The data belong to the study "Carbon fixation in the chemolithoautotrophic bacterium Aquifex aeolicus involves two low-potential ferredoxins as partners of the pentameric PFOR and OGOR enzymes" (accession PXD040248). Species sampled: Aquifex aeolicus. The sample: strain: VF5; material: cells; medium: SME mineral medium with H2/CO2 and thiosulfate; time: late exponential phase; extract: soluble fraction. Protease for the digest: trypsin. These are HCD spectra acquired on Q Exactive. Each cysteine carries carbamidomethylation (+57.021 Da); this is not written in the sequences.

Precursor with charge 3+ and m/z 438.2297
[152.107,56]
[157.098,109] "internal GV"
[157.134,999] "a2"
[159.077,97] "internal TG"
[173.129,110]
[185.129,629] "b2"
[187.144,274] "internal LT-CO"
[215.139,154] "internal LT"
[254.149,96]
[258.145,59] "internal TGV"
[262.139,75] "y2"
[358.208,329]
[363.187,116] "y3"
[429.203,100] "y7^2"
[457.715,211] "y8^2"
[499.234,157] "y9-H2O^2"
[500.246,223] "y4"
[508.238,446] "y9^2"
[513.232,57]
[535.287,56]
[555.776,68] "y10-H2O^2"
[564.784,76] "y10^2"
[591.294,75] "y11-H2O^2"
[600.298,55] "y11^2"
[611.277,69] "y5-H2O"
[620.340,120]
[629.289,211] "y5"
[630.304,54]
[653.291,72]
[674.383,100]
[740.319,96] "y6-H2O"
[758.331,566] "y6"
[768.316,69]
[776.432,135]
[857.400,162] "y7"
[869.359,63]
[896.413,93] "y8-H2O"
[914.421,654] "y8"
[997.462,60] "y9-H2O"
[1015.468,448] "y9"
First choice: LALTGVEEHTDK 0.99
Monoisotopic mass: 1311.6670 Da
Error: +0.2 ppm
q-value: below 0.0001
Protein: Triosephosphate isomerase (tpiA, O66686)
Residues: 148-159
Organism: Aquifex aeolicus
Order not shown by the fragments: D11-K12